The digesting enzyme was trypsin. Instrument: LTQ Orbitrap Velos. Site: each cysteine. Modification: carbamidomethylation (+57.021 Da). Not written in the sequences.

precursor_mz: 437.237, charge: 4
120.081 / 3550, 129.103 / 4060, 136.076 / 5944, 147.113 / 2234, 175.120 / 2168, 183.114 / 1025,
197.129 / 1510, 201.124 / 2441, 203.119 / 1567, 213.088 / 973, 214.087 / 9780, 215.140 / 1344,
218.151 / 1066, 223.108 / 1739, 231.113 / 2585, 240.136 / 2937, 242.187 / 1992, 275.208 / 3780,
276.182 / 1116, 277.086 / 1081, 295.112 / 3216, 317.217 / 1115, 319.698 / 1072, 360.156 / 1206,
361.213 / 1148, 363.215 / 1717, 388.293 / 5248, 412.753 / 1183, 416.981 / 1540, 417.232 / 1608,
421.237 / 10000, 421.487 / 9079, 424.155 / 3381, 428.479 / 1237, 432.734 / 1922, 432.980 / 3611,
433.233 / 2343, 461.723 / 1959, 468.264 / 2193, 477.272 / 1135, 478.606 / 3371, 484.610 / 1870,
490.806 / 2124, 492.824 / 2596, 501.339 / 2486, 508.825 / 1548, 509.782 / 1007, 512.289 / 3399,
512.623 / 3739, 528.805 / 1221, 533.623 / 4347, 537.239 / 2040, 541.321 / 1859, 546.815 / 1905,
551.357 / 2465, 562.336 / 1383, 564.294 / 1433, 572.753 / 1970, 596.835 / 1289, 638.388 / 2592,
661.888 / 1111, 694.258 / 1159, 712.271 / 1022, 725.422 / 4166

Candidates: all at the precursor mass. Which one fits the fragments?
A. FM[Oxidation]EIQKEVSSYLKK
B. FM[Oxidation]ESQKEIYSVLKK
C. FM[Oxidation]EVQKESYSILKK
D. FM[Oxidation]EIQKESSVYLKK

A; FM[Oxidation]EIQKEVSSYLKK.

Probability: 99%
Fragment ions: imm(F) = 120.081; y1-H2O = 129.103; imm(Y) = 136.076; y1 = 147.113; b2-CH4SO = 231.113; LK internal = 242.187; y2 = 275.208; y4 2+ = 276.182; M[Oxidation]E internal = 277.086; b2 = 295.112; y5 2+ = 319.698; b3-CH4SO = 360.156; y9 3+ = 361.213; y6 2+ = 363.215; y3 = 388.293; y7 2+ = 412.753; p-CH4SO 4+ = 421.237; p-CH4SO 4+ M+1 = 421.487; b3 = 424.155; p-H2O 4+ = 432.734; p-NH3 4+ = 432.980; p-NH3 4+ M+1 = 433.233; b7 2+ = 461.723; y8-H2O 2+ = 468.264; y8 2+ = 477.272; y12 3+ = 484.610; y13 3+ = 533.623; b4 = 537.239; y9 2+ = 541.321; y4 = 551.357; y10-NH3 2+ = 596.835; y5 = 638.388; y11 2+ = 661.888; y6 = 725.422